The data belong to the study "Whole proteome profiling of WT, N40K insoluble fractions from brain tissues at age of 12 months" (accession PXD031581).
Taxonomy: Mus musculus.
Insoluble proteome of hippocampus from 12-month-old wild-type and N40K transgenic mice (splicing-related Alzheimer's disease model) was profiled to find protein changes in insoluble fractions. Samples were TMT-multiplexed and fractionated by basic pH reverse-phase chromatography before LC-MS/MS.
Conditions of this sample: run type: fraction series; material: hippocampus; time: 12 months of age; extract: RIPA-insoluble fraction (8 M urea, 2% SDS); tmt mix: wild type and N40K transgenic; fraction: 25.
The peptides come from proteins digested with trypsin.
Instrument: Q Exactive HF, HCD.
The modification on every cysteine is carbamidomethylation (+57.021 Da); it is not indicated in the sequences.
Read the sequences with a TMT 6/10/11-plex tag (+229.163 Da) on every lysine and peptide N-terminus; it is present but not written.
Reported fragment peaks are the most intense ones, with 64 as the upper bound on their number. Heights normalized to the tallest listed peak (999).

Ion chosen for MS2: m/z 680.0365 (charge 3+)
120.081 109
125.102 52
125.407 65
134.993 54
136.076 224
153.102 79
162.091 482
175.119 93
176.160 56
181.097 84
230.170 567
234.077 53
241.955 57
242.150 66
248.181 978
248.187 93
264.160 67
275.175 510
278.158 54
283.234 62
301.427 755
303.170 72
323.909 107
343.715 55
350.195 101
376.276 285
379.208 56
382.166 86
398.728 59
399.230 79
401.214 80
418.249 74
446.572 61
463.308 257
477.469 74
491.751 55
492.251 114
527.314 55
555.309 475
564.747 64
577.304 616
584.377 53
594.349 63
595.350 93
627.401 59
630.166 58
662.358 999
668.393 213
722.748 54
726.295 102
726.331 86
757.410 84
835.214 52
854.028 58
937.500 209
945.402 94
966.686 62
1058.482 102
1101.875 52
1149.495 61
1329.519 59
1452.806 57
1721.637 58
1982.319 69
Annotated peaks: 376.276 [y1] | 463.308 [y2] | 594.349 [y3] | 757.410 [y4] | 379.208 [y4++] | 418.249 [b2] | 555.309 [b3] | 278.158 [b3++] | 668.393 [b4] | 398.728 [b5++] | 937.500 [y6-CH4SO] | 492.251 [y6-H2O++] | 527.314 [a3] | 136.076 [imm(Y)] | 230.170 [intact tag]
Call: TSHLQLQPM[Oxidation]YMSK
Match confidence: firm
Mods: oxidation on M9; Precursor error: +4.1 ppm; Matched intensity: 27%; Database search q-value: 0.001; Protein: Sodium/potassium-transporting ATPase subunit beta-1-interacting protein 2 (Nkain2, Q4PNJ2); Protein positions: 196-208; Protein's organism: Mus musculus; Observed mass: 2037.088 Da; Order not shown by the fragments: T1-S2, L6-M9